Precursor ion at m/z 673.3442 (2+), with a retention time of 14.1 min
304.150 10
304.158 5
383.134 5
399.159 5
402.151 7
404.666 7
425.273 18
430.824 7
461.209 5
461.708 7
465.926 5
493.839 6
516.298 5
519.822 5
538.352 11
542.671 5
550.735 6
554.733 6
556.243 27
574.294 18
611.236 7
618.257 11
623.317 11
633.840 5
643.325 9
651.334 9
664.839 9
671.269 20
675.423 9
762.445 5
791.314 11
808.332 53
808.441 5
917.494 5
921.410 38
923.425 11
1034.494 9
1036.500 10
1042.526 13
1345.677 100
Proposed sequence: TPILLHDHDER, firm, 99%
Mods: none; Elemental formula: C58H92N18O19; Calculated mass: 1344.6786 Da; Mass error: -3.5 ppm; Backbone bonds with an ion: 7 of 10; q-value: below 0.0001; From protein: N-acyl-aliphatic-L-amino acid amidohydrolase (ACY1, F1MR63); Residues: 385-395; Species: Bos taurus; Order not fixed by the main ion series: T1-P2, H8-D9, E10-R11
Interpreted peaks:
- 304.158: y2
- 556.243: y4
- 671.269: y5
- 808.332: y6
- 404.666: y6++
- 921.410: y7
- 461.209: y7++
- 1034.494: y8
- 574.294: y9++
- 425.273: b4
- 538.352: b5
- 675.423: b6
- 1042.526: b9
- 1345.677: prec

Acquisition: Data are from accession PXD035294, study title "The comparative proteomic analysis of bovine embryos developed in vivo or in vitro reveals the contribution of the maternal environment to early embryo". Organism: Bos taurus. The sample: material: pool of 4 embryos; time: 4-6 cell stage. Protein digestion was performed with trypsin. MS instrument: timsTOF.